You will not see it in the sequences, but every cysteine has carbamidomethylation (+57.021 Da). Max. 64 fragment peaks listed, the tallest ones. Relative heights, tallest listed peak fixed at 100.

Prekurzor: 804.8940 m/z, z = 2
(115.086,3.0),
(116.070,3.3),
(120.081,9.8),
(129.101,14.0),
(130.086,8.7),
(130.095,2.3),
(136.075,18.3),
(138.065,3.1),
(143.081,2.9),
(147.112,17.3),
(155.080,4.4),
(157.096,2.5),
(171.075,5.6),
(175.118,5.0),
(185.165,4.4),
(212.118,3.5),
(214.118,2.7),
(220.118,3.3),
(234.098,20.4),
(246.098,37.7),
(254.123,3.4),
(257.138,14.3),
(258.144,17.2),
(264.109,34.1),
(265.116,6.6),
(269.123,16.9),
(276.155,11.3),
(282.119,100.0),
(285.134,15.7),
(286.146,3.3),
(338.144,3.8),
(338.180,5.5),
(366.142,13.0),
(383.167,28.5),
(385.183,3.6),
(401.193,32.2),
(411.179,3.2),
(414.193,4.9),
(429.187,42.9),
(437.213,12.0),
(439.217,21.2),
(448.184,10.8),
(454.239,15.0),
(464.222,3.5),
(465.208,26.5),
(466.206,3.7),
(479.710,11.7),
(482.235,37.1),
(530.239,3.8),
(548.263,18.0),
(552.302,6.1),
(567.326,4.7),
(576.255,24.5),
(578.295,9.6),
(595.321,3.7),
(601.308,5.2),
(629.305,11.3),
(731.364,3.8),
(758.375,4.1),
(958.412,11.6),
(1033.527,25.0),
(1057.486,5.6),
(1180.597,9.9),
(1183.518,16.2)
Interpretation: GSHFFPGNNVIYEK [0.99]
PTMs: none
Precursor mass error: +0.1 ppm
Share of listed intensity explained: 68%
Source protein: Protein POF1B (POF1B, Q8WVV4)
Species: Homo sapiens
Explained peaks:
120.08  F immonium
129.10  y1-H2O
130.09  y1-NH3
136.08  Y immonium
147.11  y1
155.08  internal PG
214.12  internal NV
254.12  a3
257.14  internal HF-CO
258.14  y2-H2O
264.11  b3-H2O
269.12  internal PGN
276.16  y2
282.12  b3
285.13  internal HF
383.17  internal PGNN
385.18  internal GNNV
401.19  a4
411.18  b4-H2O
429.19  b4
439.22  y3
479.71  b9^2
482.24  internal PGNNV
548.26  a5
552.30  y4
576.26  b5
595.32  internal PGNNVI
958.41  b9
1033.53  y9
1057.49  b10
1180.60  y10

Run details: Origin (species): Homo sapiens. Recorded for this sample: material: skin, hip. Cleaved with trypsin. Data acquired on LTQ Orbitrap Velos.